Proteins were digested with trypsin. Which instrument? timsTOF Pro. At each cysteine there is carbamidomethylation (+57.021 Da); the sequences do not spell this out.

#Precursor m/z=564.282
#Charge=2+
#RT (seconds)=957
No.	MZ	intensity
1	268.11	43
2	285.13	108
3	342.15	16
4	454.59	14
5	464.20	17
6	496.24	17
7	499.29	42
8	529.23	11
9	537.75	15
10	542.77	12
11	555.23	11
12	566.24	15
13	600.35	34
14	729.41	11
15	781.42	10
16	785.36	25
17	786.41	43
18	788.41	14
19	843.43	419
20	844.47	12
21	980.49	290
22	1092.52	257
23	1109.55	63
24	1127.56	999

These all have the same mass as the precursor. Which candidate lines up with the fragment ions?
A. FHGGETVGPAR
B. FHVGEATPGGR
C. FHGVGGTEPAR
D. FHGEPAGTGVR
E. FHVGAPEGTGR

A

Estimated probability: 99%
Assigned peaks:
285.13  b2
342.15  b3
499.29  y5
600.35  y6
785.36  b8
786.41  y8
843.43  y9
980.49  y10
1127.56  precursor